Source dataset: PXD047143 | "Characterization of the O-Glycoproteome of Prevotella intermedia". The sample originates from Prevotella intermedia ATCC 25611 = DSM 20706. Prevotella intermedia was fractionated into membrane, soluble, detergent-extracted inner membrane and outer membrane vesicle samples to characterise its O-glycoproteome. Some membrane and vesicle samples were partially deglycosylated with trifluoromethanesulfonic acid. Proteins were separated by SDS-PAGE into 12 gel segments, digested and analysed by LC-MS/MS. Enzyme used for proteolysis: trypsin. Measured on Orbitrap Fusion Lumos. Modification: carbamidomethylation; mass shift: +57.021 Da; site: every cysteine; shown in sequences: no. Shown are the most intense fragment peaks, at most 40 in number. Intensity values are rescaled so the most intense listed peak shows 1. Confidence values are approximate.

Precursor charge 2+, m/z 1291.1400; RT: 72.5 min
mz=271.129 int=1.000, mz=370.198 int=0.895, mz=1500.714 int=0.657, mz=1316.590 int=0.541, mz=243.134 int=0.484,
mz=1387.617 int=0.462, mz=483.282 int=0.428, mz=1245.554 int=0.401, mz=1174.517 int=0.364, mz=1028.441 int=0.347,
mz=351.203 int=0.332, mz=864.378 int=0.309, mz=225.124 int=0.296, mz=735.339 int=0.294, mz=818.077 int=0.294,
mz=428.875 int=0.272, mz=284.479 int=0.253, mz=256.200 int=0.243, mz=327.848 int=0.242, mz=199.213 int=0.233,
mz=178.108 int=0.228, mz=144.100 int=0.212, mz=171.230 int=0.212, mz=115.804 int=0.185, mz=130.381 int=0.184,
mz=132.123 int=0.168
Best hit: (ac)-EVVLPASITEIAAAFYECGELEK
Conf.: toss-up, 40%
Competing matches: something unlisted (toss-up, 60%)
Observed mass: 2580.265 Da
What each peak is:
  243.134 a2
  271.129 b2
  370.198 b3
  483.282 b4
  735.339 y6
  864.378 y7
  1174.517 y9
  1245.554 y10
  1316.590 y11
  1387.617 y12
  1500.714 y13